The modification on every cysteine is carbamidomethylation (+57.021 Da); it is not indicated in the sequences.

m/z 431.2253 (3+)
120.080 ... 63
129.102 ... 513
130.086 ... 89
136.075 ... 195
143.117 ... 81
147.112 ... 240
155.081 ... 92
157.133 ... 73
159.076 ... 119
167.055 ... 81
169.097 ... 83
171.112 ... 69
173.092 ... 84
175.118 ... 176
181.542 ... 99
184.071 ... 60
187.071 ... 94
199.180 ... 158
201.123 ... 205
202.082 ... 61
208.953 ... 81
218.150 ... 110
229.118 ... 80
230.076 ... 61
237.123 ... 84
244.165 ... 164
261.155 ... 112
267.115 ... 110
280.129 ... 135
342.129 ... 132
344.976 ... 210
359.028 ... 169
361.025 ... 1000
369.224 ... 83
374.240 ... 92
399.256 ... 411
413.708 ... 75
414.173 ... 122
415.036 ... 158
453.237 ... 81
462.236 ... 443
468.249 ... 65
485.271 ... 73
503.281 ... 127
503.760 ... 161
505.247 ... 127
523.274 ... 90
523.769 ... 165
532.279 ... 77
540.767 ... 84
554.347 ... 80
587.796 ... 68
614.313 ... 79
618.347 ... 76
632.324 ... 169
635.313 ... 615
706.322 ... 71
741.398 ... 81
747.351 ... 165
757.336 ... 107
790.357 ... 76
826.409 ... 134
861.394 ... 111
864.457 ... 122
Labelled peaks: {"y1": 175.12, "y5": 635.31, "y7": 864.46, "y8(2+)": 468.25, "y9(2+)": 532.28, "b2": 229.12, "y9-H2O(2+)": 523.27, "y9-NH3(2+)": 523.77, "y10-H2O(2+)": 587.80, "a2": 201.12, "imm. F": 120.08}
Putative peptide: VEQATKPSFER
Estimated confidence: 99%
Modifications: none | Elemental formula: C56H90N16O19 | Error: -2.1 ppm | Matched intensity: 18% | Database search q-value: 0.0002 | Source protein: RNA binding motif protein, X-linked-like-1 (RBMXL1, Q96E39) | Precursor neutral mass: 1290.654 Da
Likely interfering peptide: NDEELNK (2+, m/z 431.20): y1 147.11, b2 230.08, y2 261.16, y3 374.24, y4 503.28, y5 632.32, y6 747.35

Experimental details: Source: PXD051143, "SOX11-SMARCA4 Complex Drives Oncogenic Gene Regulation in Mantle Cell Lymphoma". The sample derives from Homo sapiens. Conditions of this sample: strain: JVM2; material: nuclear protein extract; genotype: BioID2-SOX11 fusion; treatment: doxycycline 0.1 ug/mL and biotin 50 uM; time: 24 h; extract: streptavidin pull-down of biotinylated proteins. Cleavage enzyme: trypsin. Run on Orbitrap Fusion Lumos, fragmented with HCD.